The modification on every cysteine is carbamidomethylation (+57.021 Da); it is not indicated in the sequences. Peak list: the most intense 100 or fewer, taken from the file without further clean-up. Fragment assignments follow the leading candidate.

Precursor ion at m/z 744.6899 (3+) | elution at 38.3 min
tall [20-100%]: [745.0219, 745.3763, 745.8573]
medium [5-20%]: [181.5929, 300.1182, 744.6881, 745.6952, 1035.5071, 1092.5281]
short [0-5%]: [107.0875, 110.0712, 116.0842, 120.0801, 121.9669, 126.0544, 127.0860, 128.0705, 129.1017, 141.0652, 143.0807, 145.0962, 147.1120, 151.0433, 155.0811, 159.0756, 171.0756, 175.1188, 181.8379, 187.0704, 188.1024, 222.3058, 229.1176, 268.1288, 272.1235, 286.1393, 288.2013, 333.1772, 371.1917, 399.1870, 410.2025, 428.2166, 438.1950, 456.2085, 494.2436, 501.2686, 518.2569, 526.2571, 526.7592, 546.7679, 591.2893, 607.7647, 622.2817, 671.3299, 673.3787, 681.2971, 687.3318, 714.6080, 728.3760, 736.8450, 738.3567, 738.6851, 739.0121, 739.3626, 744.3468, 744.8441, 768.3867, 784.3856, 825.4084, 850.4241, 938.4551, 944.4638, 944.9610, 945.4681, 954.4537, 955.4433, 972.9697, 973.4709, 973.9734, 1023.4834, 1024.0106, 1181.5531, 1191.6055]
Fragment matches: [(147.1120, "y1 +K"), (333.1772, "y3 +GE"), (501.2686, "y5 +PA"), (671.3299, "y7 +P[Oxidation]G"), (768.3867, "y8 +P"), (825.4084, "y9 +G"), (938.4551, "y10 +P[Oxidation]"), (1035.5071, "y11 +P"), (518.2569, "y11 2+"), (1092.5281, "y12 +G"), (546.7679, "y12 2+"), (1191.6055, "y13 +V"), (944.4638, "y20 2+"), (972.9697, "y21 2+ +G"), (187.0704, "b2 +GE"), (129.1017, "y1-H2O"), (736.8450, "y16-H2O 2+"), (159.0756, "a2"), (739.0121, "prec-NH3 3+"), (744.6881, "prec 3+"), (127.0860, "int GP-CO"), (143.0807, "int GP[Oxidation]-CO"), (155.0811, "int GP"), (171.0756, "int GP[Oxidation]"), (229.1176, "int EV"), (268.1288, "int GPP[Oxidation]"), (272.1235, "int TGP[Oxidation]"), (286.1393, "int GEV"), (300.1182, "int P[Oxidation]GE"), (399.1870, "int P[Oxidation]GEV"), (438.1950, "int P[Oxidation]GPP[Oxidation]G"), (456.2085, "int P[Oxidation]GEVG"), (745.0219, "prec 3+ 13C"), (944.9610, "y20 2+ 13C"), (945.4681, "y20 2+ 13C2"), (973.4709, "y21 2+ 13C"), (973.9734, "y21 2+ 13C2")]
Peptide: GETGP[Oxidation]AGRP[Oxidation]GEVGPP[Oxidation]GPP[Oxidation]GPAGEK
Match probability: 65%
Runners-up: something unlisted (prob. 35%)
Measured neutral mass: 2231.048 Da

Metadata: This one is from Homo sapiens. Sample details: material: sural nerve tissue, fresh frozen; extract: RIPA buffer then 8 M urea, Bullet Blender; dose: 4700 µg tissue. Enzyme: trypsin. For these measurements the instrument was Orbitrap Eclipse and fragmentation was done by HCD.